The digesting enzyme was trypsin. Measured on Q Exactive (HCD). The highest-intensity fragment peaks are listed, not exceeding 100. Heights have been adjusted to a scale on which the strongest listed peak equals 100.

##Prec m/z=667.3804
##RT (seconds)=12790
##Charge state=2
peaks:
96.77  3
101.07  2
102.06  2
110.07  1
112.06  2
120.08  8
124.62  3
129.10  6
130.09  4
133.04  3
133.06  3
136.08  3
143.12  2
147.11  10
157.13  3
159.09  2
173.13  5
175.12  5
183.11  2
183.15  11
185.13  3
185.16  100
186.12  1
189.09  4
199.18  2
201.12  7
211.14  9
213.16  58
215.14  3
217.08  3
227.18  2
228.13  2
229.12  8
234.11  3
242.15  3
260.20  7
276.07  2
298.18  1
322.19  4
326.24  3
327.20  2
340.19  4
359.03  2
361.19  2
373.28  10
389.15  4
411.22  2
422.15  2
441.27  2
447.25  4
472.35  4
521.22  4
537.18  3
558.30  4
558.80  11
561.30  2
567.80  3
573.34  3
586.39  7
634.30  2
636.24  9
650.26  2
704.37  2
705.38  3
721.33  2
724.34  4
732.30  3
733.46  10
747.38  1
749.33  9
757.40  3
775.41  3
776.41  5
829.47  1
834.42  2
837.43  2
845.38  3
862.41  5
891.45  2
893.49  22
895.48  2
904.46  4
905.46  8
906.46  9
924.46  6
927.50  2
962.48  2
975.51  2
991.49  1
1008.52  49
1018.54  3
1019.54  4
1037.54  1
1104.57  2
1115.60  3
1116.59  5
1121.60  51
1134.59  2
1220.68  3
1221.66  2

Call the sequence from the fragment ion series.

Taking the precursor at m/z 667.3804 with its charge of 2+, we get a neutral mass of 1332.746 Da.

y series | from C-terminus | start H2O + H+ (19.018):
y1 147.11: +128.09 = K
y2 260.20: +113.09 = L/I
y3 373.28: +113.08 = L/I
y4 472.35: +99.07 = V
y5 586.39: +114.04 = N
y6 733.46: +147.07 = F
y7 893.49: +160.03 = C(+57.02)
y8 1008.52: +115.03 = D
y9 1121.60: +113.08 = L/I
y10 1220.68: +99.08 = V
From the last y ion to the intact peptide (MH+): 113.07 = L/I

We read the b series from the N-terminus, starting from a proton (1.007):
b2 213.16: +212.15 = a gap that could be L/I + V
b3 326.24: +113.08 = L/I
b4 441.27: +115.03 = D
b ion 862.41: +421.14 = a gap of unknown composition

The match is the peptide LVIDC[Carbamidomethyl]FNVLLK. Its calculated mass is 1332.748 Da. These steps cannot tell L from I.

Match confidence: 99%
Peak labels: 147.11 y1+, 260.20 y2+, 373.28 y3+, 472.35 y4+, 586.39 y5+, 733.46 y6+, 893.49 y7+, 447.25 y7++, 1008.52 y8+, 1121.60 y9+, 1220.68 y10+, 213.16 b2+, 326.24 b3+, 441.27 b4+, 862.41 b7+, 129.10 y1-H2O+, 130.09 y1-NH3+, 991.49 y8-NH3+, 1104.57 y9-NH3+, 845.38 b7-NH3+, 185.16 a2+, 834.42 a7+, 199.18 int(LL-CO), 201.12 int(ID-CO), 227.18 int(LL), 229.12 int(ID), 276.07 int(DC[Carbamidomethyl]), 327.20 int(NVL), 361.19 int(FNV), 389.15 int(IDC[Carbamidomethyl]), 422.15 int(C[Carbamidomethyl]FN), 521.22 int(C[Carbamidomethyl]FNV), 537.18 int(DC[Carbamidomethyl]FN), 120.08 imm. F, 133.04 imm. C(cam)